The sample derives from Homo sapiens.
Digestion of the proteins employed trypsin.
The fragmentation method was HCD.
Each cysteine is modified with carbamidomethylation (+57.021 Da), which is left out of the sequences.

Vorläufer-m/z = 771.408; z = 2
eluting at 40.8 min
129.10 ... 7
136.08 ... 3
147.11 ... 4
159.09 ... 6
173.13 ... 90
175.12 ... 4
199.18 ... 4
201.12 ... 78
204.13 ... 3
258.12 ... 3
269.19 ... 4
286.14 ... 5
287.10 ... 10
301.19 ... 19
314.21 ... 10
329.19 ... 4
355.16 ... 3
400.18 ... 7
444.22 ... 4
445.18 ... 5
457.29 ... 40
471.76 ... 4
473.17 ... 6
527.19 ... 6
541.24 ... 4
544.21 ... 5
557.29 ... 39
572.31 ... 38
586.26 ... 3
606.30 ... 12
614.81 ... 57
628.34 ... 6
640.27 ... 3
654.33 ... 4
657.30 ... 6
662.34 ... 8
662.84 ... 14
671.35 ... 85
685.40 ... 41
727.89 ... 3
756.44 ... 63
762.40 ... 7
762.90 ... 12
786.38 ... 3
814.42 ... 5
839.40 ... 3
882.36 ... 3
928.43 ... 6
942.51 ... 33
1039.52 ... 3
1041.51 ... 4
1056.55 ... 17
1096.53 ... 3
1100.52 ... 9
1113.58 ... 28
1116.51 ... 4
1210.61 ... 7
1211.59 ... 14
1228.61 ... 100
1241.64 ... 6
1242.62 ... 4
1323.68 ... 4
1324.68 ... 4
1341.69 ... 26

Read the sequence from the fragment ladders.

Precursor m/z 771.408, charge 2+, neutral mass 1540.801 Da.

y series, read from the C-terminus, beginning at water plus a proton (19.018):
y1 147.11: +128.09 = K
y2 204.13: +57.02 = G
y3 301.19: +97.06 = P
y4 457.29: +156.10 = R
y5 572.31: +115.02 = D
y6 685.40: +113.09 = L/I
y7 756.44: +71.04 = A
y8 942.51: +186.07 = W
y9 1056.55: +114.04 = N
y10 1113.58: +57.03 = G
y11 1228.61: +115.03 = possibly D
y12 1341.69: +113.08 = L/I
Interval from the last y ion to the full peptide (MH+): 200.12 = possibly L/I + S, or T + V

b series, N-terminal end first, starting from the mass of a proton (1.007):
b2 201.12: +200.11 = possibly L/I + S, or T + V
b3 314.21: +113.09 = L/I
b(n) 786.38: +472.17 = an unread stretch
b(n) 1241.64: +455.26 = an unread stretch
End of the b ladder to MH+ - H2O: 282.16 = an unread stretch

Putting the steps together: [200.11 Da]L[115.03 Da]GNWALDRPGK. This is not a full sequence. I and L are not distinguished.

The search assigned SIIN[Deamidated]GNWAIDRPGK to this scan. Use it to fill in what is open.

- SI: calculated 200.116, observed 200.11
- N[Deamidated]: calculated 115.027, observed 115.03
Peptide mass: 1540.800 Da (calculated).

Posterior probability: 0.99
Peak assignments: 147.11 = y1 | 204.13 = y2 | 301.19 = y3 | 457.29 = y4 | 572.31 = y5 | 685.40 = y6 | 756.44 = y7 | 942.51 = y8 | 471.76 = y8^2+ | 1056.55 = y9 | 1113.58 = y10 | 557.29 = y10^2+ | 1228.61 = y11 | 614.81 = y11^2+ | 1341.69 = y12 | 671.35 = y12^2+ | 727.89 = y13^2+ | 201.12 = b2 | 314.21 = b3 | 786.38 = b7 | 1241.64 = b11 | 129.10 = y1-18 | 1039.52 = y9-17 | 1210.61 = y11-18 | 1211.59 = y11-17 | 606.30 = y11-17^2+ | 1323.68 = y12-18 | 662.34 = y12-18^2+ | 662.84 = y12-17^2+ | 839.40 = b8-18 | 173.13 = a2 | 762.40 = prec-18^2+ | 762.90 = prec-17^2+ | 258.12 = internal WA | 286.14 = internal IN[Deamidated]G | 287.10 = internal N[Deamidated]GN | 400.18 = internal IN[Deamidated]GN | 473.17 = internal N[Deamidated]GNW | 159.09 = imm. W | 1324.68 = y12-18 isotope